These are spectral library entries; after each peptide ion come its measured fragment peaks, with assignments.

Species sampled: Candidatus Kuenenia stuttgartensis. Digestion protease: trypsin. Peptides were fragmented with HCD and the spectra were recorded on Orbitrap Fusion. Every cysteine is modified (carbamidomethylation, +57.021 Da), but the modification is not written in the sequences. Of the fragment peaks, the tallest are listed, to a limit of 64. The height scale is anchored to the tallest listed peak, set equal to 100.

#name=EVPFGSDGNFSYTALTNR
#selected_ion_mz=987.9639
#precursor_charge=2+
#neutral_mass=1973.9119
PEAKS
874.413 [100.00] y16(2+) M+1; 873.912 [78.22] y16(2+); 178.054 [63.09]; 925.479 [39.82] y8; 217.135 [33.54] internal PF-CO; 1243.611 [29.35] y11; 1072.547 [28.22] y9; 210.026 [28.15]; 1502.693 [27.76] y14; 390.212 [23.86] y3;
504.211 [23.21] internal PFGSD; 675.382 [22.92] y6; 838.446 [20.30] y7; 270.984 [18.68]; 245.130 [17.77] internal PF; 574.333 [15.11] y5; 503.296 [15.00] y4; 864.907 [14.69] y16-H2O(2+); 201.125 [14.33] a2; 1358.639 [13.67] y12;
302.151 [10.27] internal PFG; 1446.674 [9.58] y13 M+1; 173.474 [8.94]; 389.184 [8.87] internal PFGS; 1186.595 [8.53] y10; 1445.671 [7.87] y13; 1650.767 [6.67] y15 M+1; 173.469 [6.41]; 175.120 [6.24] y1; 675.276 [6.00];
229.119 [5.98] b2; 160.044 [5.75]; 268.986 [5.71]; 658.250 [5.62]; 1649.762 [5.51] y15; 822.346 [5.51]; 289.163 [5.44] y2; 302.956 [5.43]; 371.173 [5.24]; 1746.817 [4.74] y16;
262.058 [4.56]; 630.255 [4.51]; 271.255 [4.12]; 149.287 [4.08]; 825.386 [4.00] y15(2+); 124.041 [3.99]; 124.074 [3.92]; 140.005 [3.90]; 183.114 [3.65]; 149.064 [3.65];
496.193 [3.54]; 249.113 [3.48]; 212.258 [3.43]; 358.739 [3.42]; 159.169 [3.41]; 212.057 [3.41]; 442.612 [3.41]; 397.243 [3.40]; 486.201 [3.38]; 131.709 [3.34];
196.744 [3.32]; 140.149 [3.32]; 131.649 [3.30]; 131.540 [3.29]
$$$$
Probability correct: 0.99